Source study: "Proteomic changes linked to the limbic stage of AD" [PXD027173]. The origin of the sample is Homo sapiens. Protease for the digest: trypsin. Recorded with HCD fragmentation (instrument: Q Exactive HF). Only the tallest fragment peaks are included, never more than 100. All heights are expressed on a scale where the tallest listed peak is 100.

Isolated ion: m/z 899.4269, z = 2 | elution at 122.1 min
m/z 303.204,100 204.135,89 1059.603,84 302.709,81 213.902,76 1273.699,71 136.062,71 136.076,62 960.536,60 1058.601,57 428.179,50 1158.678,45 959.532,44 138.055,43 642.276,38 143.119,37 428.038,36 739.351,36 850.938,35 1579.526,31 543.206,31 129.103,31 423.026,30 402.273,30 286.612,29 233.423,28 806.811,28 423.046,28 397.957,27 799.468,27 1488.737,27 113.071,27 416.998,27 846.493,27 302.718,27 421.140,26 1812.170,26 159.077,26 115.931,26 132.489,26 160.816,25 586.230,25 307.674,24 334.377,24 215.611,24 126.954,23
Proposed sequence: SAT[Phospho]DADVVNSGWLVVGK - low, 55%; else S[Phospho]ATDADVVNSGWLVVGK - low, 40%
The fragments leave the site open.
Observed mass: 1796.839 Da
Interpreted peaks under the best match:
129.103	y1-H2O
159.077	b2
204.135	y2
303.204	y3
402.273	y4
428.179	b5-H3PO4
543.206	b6-H3PO4
642.276	b7-H3PO4
959.532	y9
1058.601	y10